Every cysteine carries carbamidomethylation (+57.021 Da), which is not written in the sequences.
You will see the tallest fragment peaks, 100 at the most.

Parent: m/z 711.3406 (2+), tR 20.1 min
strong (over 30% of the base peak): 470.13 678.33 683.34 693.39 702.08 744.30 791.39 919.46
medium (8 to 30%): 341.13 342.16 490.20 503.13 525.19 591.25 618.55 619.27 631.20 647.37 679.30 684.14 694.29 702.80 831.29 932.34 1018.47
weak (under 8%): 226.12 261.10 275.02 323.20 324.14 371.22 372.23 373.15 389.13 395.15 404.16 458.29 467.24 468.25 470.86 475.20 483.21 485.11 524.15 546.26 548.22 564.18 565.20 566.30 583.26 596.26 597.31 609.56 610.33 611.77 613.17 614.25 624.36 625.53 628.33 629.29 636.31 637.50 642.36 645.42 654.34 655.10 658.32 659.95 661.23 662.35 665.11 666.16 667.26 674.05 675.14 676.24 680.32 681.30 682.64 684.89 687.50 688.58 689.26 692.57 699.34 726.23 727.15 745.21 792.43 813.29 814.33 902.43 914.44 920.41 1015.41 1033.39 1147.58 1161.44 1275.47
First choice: EVNCQLSTTQNK
Probability correct: 0.65
Also possible: EVNQCLSTTQNK (0.10)
Precursor neutral mass: 1420.667 Da
Peak assignments for the leading candidate:
ion	m/z
y2	261.10
y3	389.13
a4	475.20
b4-18	485.11
y4	490.20
b4	503.13
y5	591.25
b5-18	613.17
b5-17	614.25
b5	631.20
y6-17	661.23
y6	678.33
y6 iso1	679.30
precursor-18(2+)	702.08
b6-18	726.23
b6	744.30
b6 iso1	745.21
y7	791.39
y7 iso1	792.43
b7-18	813.29
b7	831.29
y8-17	902.43
b8-18	914.44
y8	919.46
y8 iso1	920.41
b8	932.34
b9-18	1015.41
b9	1033.39
b10	1161.44
b11	1275.47

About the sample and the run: For these measurements the instrument was Orbitrap Fusion ETD and fragmentation was done by CID. Fragment m/z values are accurate only to about 0.5. No biological sample was used; the peptides were synthesised.